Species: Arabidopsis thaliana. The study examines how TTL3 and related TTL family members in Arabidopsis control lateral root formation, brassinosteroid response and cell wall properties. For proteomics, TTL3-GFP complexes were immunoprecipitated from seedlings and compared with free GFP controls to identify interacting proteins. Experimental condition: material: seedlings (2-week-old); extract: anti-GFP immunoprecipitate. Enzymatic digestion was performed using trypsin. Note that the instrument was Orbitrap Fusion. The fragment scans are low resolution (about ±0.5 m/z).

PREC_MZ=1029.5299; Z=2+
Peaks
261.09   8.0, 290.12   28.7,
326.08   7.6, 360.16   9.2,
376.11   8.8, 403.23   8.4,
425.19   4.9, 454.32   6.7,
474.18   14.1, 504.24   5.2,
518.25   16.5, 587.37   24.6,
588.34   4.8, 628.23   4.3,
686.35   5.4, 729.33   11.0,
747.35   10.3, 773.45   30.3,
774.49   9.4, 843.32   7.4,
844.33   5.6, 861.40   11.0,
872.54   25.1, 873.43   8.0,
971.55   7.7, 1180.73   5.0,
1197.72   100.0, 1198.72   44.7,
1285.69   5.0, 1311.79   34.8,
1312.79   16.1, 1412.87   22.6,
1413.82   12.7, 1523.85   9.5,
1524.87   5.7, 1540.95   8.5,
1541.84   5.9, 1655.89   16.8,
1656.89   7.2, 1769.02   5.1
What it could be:
#1 AAM[Oxidation]LDQTNPEVVSVLNNVK: 0.99
PTMs: oxidation on M3; Elemental formula: C87H148N24O31S; Calculated mass: 2057.0463 Da; Precursor mass error: -0.5 ppm; Intensity explained: 92%; Cleavages seen: 13 of 18; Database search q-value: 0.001; Precursor neutral mass: 2057.045 Da
Annotation: b3 290.12, y3 360.16, b4 403.23, y4 474.18, b5 518.25, y5 587.37, y5 iso1 588.34, b6-18 628.23, y6 686.35, b7-18 729.33, b7 747.35, y7 773.45, y7 iso1 774.49, b8-18 843.32, b8 861.40, y8 872.54, y8 iso1 873.43, y9 971.55, y11-17 1180.73, y11 1197.72, y11 iso1 1198.72, b12 1285.69, y12 1311.79, y12 iso1 1312.79, y13 1412.87, y13 iso1 1413.82, y14-17 1523.85, y14-17 iso1 1524.87, y14 1540.95, y14 iso1 1541.84, y15 1655.89, y15 iso1 1656.89, y16 1769.02